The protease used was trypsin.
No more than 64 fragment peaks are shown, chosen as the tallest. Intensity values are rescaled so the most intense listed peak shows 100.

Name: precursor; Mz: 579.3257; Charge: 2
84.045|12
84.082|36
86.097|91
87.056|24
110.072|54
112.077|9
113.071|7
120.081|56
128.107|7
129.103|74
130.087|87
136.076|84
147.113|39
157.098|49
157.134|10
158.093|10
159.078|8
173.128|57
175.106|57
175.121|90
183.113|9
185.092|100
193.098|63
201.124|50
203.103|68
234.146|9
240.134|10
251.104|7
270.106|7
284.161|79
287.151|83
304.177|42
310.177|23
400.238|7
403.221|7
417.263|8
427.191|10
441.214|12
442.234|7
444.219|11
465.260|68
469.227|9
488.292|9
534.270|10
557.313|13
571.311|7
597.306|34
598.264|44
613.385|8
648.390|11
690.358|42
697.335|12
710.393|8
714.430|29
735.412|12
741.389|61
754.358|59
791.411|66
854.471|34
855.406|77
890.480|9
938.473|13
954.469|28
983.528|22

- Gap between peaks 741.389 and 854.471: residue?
  The two peaks differ by 113.082; this matches leucine or isoleucine (L/I), residue mass 113.084.

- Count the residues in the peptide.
  A total of 10 residues.

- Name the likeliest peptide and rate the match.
  FRIPVTPGDR
Confidence in the match: 0.99

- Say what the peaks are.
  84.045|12 unknown
84.082|36 unknown
86.097|91 imm(L/I)
87.056|24 unknown
110.072|54 unknown
112.077|9 unknown
113.071|7 unknown
120.081|56 imm(F)
128.107|7 unknown
129.103|74 unknown
130.087|87 unknown
136.076|84 unknown
147.113|39 unknown
157.098|49 unknown
157.134|10 unknown
158.093|10 y1-NH3
159.078|8 unknown
173.128|57 unknown
175.106|57 unknown
175.121|90 y1
183.113|9 unknown
185.092|100 unknown
193.098|63 unknown
201.124|50 unknown
203.103|68 unknown
234.146|9 unknown
240.134|10 unknown
251.104|7 unknown
270.106|7 internal PGD
284.161|79 unknown
287.151|83 b2-NH3
304.177|42 b2
310.177|23 unknown
400.238|7 b3-NH3
403.221|7 unknown
417.263|8 b3
427.191|10 y4-NH3
441.214|12 unknown
442.234|7 unknown
444.219|11 y4
465.260|68 unknown
469.227|9 unknown
488.292|9 unknown
534.270|10 unknown
557.313|13 unknown
571.311|7 unknown
597.306|34 unknown
598.264|44 unknown
613.385|8 b5
648.390|11 unknown
690.358|42 unknown
697.335|12 unknown
710.393|8 unknown
714.430|29 b6
735.412|12 unknown
741.389|61 y7
754.358|59 unknown
791.411|66 unknown
854.471|34 y8
855.406|77 unknown
890.480|9 unknown
938.473|13 unknown
954.469|28 unknown
983.528|22 b9
Probable co-eluting peptide: GYNNLGVMYK [z=2] - y1 147.113, y2 310.177, y3 441.214, y5 597.306, y6 710.393, y8 938.473